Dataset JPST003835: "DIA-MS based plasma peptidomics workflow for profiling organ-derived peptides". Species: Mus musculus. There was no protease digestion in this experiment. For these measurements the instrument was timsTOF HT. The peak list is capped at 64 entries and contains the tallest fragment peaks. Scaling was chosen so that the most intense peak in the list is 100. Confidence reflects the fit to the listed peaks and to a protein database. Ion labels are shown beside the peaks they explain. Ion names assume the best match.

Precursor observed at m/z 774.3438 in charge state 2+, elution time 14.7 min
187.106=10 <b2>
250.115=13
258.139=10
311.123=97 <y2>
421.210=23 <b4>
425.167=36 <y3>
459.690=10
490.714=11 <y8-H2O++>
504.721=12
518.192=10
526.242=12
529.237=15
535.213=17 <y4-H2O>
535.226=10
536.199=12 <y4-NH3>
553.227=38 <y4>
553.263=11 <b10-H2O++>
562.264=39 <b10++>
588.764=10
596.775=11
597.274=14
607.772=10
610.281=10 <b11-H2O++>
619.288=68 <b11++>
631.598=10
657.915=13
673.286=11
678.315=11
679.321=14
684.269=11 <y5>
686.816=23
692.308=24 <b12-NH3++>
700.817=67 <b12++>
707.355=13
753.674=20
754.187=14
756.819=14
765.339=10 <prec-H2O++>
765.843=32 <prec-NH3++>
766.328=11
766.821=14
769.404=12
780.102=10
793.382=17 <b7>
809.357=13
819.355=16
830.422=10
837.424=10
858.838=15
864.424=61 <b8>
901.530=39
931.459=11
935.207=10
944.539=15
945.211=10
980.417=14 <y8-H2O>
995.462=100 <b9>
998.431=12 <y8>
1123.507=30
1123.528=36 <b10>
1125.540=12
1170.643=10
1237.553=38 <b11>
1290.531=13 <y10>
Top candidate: SVAYERSAMQNYE (almost certain, 99%)
PTMs: none; Error: +0.5 ppm; Intensity explained: 61%; Bonds covered: 10 of 12; Protein match: Protachykinin-1 (Tac1, P41539); Residues: 114-126; Protein's organism: Mus musculus; Neutral mass: 1546.673 Da